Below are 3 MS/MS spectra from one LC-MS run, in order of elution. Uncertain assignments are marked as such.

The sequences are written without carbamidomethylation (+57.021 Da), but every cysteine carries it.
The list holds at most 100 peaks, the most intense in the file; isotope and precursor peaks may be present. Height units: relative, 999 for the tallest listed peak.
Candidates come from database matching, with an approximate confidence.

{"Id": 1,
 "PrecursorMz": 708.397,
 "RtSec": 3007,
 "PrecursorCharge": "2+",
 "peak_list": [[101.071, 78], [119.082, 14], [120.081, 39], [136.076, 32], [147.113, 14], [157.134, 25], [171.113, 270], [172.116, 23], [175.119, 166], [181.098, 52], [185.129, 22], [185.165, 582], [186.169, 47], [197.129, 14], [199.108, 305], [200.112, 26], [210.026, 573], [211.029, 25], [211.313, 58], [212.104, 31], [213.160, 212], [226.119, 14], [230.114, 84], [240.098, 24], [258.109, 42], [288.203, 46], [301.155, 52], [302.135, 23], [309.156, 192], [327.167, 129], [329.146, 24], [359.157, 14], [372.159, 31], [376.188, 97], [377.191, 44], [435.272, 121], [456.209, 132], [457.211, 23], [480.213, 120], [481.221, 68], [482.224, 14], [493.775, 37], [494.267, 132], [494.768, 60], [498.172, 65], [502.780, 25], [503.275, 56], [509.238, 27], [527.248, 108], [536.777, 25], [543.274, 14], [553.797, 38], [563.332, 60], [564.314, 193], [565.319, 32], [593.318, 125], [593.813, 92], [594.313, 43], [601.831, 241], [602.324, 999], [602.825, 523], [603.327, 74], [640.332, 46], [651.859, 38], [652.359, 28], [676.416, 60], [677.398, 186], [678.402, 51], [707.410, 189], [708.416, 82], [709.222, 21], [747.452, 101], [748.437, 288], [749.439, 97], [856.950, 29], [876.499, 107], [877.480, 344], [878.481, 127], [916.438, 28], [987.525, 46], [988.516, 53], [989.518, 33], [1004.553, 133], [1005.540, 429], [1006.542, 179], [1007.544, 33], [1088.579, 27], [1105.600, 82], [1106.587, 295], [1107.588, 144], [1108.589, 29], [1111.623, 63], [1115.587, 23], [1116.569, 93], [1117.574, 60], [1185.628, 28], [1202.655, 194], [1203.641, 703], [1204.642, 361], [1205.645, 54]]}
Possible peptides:
  IVPTQEAIQ[Deamidated]FIR (95%)
Cleavages seen: 11 of 11 | Order taken from the database: none
Peak identities: y1 (175.12); y2 (288.20); y3 (435.27); y4 (564.31); y5 (677.40); y6 (748.44); y7 (877.48); y8 (1005.54); y8^2+ (503.28); y9 (1106.59); y9^2+ (553.80); y10 (1203.64); y10^2+ (602.32); y11^2+ (651.86); b2 (213.16); y8-H2O (987.53); y8-NH3 (988.52); y8-H2O^2+ (494.27); y9-H2O (1088.58); y10-H2O (1185.63); y10-H2O^2+ (593.32); a2 (185.17); int AI-CO (157.13); int PT-CO (171.11); int PT-H2O (181.10); int AI (185.13); int VP (197.13); int PT (199.11); int TQ-H2O (212.10); int TQ (230.11); int QE-H2O (240.10); int QE (258.11); int PTQ-H2O (309.16); int PTQ (327.17); int QEA (329.15); int TQE (359.16); int PTQE (456.21); int PTQEA (527.25); int PTQEAI (640.33); imm Q (101.07); imm F (120.08); int PT-CO isotope (172.12); a2 isotope (186.17); int PT isotope (200.11); int PTQE isotope (457.21); y8-H2O^2+ isotope (494.77); y4 isotope (565.32); y10^2+ isotope (602.83); y10^2+ 2nd isotope (603.33); y11^2+ isotope (652.36); y5 isotope (678.40); y6 isotope (749.44); y7 isotope (878.48); y8-NH3 isotope (989.52); y8 isotope (1006.54); y8 2nd isotope (1007.54); y9 isotope (1107.59); y9 2nd isotope (1108.59); y10 isotope (1204.64); y10 2nd isotope (1205.65)

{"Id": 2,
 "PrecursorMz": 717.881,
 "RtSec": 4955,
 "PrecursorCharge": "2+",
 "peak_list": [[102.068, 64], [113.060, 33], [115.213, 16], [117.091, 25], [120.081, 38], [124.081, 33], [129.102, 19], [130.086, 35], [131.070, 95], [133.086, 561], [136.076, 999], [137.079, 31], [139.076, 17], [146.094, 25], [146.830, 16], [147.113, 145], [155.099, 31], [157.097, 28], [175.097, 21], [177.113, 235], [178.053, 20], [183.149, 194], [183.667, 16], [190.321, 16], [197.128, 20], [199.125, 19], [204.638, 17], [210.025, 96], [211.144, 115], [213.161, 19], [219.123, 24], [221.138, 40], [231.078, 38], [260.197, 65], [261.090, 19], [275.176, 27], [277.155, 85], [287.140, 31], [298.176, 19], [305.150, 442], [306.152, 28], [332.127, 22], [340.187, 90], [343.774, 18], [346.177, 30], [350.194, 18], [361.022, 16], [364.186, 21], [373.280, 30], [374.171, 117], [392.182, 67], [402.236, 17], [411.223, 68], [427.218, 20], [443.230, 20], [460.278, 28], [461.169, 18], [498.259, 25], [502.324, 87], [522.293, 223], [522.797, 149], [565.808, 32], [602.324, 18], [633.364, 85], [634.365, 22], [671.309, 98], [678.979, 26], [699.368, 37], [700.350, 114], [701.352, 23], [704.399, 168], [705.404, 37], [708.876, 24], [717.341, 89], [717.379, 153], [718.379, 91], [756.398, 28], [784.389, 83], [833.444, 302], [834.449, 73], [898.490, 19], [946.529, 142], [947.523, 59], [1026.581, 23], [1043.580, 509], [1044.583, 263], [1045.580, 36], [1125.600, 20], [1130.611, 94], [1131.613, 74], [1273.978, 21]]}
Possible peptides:
  [Formyl]-LYSPLEAMELLK (80%)
Peak identities: y1 (147.11); y2 (260.20); y3 (373.28); y4 (502.32); y5 (633.36); y6 (704.40); y7 (833.44); y8 (946.53); y9 (1043.58); y9^2+ (522.29); y10 (1130.61); y10^2+ (565.81); b2 (305.15); b3 (392.18); b5 (602.32); y1-H2O (129.10); y1-NH3 (130.09); b2-H2O (287.14); b3-H2O (374.17); b7-H2O (784.39); a2 (277.16); a3 (364.19); prec-H2O^2+ (708.88); int PL-CO (183.15); int PL (211.14); int ME (261.09); int SPL (298.18); int EAM (332.13); int PLE (340.19); int PLEA (411.22); int SPLE (427.22); int EAME (461.17); int PLEAME (671.31); imm Y (136.08); imm Y isotope (137.08); b2 isotope (306.15); y9^2+ isotope (522.80); y5 isotope (634.37); y6 isotope (705.40); y7 isotope (834.45); y9 isotope (1044.58); y9 2nd isotope (1045.58); y10 isotope (1131.61)

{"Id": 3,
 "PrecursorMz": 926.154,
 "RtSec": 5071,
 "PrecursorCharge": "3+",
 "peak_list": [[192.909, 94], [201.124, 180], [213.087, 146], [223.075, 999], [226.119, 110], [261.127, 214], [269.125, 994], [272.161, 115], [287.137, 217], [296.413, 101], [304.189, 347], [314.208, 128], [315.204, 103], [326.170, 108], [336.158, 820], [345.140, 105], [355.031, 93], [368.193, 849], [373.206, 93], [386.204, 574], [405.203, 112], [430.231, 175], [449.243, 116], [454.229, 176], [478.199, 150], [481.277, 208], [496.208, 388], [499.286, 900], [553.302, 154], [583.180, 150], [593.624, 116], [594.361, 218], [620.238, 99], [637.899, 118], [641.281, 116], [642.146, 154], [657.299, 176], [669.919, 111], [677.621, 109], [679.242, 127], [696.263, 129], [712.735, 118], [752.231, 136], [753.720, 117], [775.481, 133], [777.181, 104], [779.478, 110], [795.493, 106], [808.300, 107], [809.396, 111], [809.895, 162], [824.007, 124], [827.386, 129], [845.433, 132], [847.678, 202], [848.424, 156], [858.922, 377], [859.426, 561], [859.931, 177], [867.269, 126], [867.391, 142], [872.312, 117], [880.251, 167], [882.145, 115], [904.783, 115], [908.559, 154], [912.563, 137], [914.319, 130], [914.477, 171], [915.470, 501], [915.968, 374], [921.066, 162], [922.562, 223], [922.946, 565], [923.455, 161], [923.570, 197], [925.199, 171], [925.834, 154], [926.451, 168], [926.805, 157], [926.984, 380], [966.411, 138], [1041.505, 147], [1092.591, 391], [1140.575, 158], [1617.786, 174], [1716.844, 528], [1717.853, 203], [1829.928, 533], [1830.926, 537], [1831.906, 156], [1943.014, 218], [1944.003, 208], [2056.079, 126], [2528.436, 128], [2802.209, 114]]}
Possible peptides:
  NATVIIPDIEADNGIIHVIDNVILM[Oxidation]G via the M+1 peak (60%)
Peak identities: y2 (223.08); y3 (336.16); y4 (449.24); b3 (287.14); b4 (386.20); b5 (499.29); y3-CH4SO (272.16); b3-H2O (269.13); b4-H2O (368.19); b5-H2O (481.28); b6-H2O (594.36); int TVI (314.21); int IPD (326.17); int PDIEAD (641.28)

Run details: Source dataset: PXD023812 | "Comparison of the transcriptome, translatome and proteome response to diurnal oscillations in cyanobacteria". The specimen is from Synechocystis sp. PCC 6803 substr. GT-I. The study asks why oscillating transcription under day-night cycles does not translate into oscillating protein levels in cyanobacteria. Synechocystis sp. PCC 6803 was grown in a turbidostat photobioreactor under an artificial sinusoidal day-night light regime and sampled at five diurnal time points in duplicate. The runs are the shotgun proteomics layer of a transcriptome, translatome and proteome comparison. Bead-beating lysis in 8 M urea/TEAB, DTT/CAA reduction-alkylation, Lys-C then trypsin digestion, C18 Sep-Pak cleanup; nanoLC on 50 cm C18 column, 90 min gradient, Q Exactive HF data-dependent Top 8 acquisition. Sample details: strain: PCC 6803 substrain GT-I; material: cells; medium: BG-11; setting: turbidostat photobioreactor, artificial day-night light regime, 7% CO2. The digestion used trypsin. Run on Q Exactive HF, fragmented with HCD.